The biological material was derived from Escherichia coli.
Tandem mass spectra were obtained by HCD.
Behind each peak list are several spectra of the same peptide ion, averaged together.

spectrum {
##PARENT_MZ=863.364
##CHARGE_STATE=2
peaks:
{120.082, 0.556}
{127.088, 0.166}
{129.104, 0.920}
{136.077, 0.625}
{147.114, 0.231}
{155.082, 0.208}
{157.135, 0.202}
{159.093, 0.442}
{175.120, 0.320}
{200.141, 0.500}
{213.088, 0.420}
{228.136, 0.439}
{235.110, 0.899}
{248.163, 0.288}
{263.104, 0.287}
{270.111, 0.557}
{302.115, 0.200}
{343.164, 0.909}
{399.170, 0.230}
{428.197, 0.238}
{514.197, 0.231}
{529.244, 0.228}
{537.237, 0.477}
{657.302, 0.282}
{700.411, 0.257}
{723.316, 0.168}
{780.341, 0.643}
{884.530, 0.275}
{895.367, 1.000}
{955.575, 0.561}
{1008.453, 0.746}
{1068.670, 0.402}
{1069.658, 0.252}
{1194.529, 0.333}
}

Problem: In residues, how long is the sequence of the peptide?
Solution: Length: 14 residues.

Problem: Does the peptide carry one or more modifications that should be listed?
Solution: Yes, specifically carbamidomethylation on C11.

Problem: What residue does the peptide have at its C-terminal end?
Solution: Lysine [K].

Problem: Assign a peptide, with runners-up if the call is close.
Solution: DFGPDWLDGWC[Carbamidomethyl]ETK
Confidence in the match: 0.99

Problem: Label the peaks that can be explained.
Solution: 120.082 (imm(F)) | 127.088 (internal GP-CO) | 129.104 (y1-H2O) | 147.114 (y1) | 155.082 (internal GP) | 159.093 (imm(W)) | 213.088 (internal PD) | 235.110 (a2) | 248.163 (y2) | 263.104 (b2) | 270.111 (internal GPD) | 302.115 (b3-H2O) | 399.170 (b4-H2O) | 514.197 (b5-H2O) | 537.237 (y4) | 723.316 (y5) | 780.341 (y6) | 895.367 (y7) | 1008.453 (y8) | 1194.529 (y9)

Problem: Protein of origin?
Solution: Phenylacetaldehyde dehydrogenase (feaB, P80668), residues 480 to 493.

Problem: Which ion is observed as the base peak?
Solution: m/z 895.367 is y7: the last 7 residues (DGWCETK), charge 1+.